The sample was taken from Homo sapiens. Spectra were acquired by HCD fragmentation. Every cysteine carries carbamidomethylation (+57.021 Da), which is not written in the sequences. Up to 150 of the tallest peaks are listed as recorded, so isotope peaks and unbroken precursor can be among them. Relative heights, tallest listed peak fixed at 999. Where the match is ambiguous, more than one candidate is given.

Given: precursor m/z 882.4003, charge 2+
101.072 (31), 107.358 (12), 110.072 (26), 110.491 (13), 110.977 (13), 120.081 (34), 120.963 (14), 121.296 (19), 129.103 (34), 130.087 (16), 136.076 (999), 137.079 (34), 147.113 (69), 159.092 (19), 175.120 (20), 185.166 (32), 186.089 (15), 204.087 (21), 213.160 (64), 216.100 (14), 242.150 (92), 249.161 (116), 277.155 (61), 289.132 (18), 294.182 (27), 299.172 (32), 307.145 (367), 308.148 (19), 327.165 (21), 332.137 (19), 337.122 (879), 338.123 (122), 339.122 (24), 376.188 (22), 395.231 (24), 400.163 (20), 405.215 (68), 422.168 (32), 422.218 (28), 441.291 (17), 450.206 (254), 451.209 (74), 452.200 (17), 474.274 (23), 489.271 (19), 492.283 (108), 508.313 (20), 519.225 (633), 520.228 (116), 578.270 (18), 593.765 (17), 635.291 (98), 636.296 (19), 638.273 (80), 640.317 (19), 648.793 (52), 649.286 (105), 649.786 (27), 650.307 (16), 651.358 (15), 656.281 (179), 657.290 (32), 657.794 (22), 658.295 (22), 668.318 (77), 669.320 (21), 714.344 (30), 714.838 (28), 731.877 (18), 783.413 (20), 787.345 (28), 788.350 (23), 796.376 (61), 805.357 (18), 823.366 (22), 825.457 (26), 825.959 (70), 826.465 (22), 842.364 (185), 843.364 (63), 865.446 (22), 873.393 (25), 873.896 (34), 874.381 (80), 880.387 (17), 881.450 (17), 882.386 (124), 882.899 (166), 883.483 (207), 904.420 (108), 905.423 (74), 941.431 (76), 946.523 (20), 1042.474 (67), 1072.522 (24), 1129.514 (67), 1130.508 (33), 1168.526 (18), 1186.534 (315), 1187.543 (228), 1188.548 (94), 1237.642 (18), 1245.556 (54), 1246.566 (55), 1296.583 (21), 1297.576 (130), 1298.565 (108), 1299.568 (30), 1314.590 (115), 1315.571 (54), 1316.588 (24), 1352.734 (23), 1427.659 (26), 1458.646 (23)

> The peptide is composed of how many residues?
The peptide is 14 residues long.

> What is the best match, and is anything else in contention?
[Acetyl]-MYLQGSTVWHPDCK - 99%

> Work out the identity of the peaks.
y1 147.11, y2 307.15, y3 422.17, y4 519.23, y5 656.28, y6 842.36, y7 941.43, y8 1042.47, y9 1129.51, y10 1186.53, y10 2+ 593.77, y11 1314.59, y12 1427.66, y12 2+ 714.34, b2 337.12, b3 450.21, b4 578.27, b5 635.29, b7 823.37, b10 1245.56, y1-H2O 129.10, y1-NH3 130.09, y2-H2O 289.13, y5-H2O 638.27, y10-H2O 1168.53, y11-H2O 1296.58, y11-NH3 1297.58, y11-H2O 2+ 648.79, y11-NH3 2+ 649.29, b7-H2O 805.36, b8-H2O 904.42, a3 422.22, precursor-H2O 2+ 873.39, precursor-NH3 2+ 873.90, int. QG 186.09, int. LQ 242.15, int. YL-CO 249.16, int. YL 277.16, int. LQG 299.17, int. YLQ 405.22, Q immonium 101.07, H immonium 110.07, Y immonium 136.08, W immonium 159.09, Y immonium isotope 137.08, y2 isotope 308.15, b2 isotope 338.12, b3 isotope 451.21, y4 isotope 520.23, b5 isotope 636.30, y11-NH3 2+ isotope 649.79, y5 isotope 657.29, y5 2nd isotope 658.30, y6 isotope 843.36, b8-H2O isotope 905.42, y9 isotope 1130.51, y10 isotope 1187.54, y10 2nd isotope 1188.55, b10 isotope 1246.57

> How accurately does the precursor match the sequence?
The m/z should be 882.3976 in theory, so the error is +3.0 ppm.

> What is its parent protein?
Actin-binding LIM protein 1 (ABLIM1, O14639), residues 324 to 337.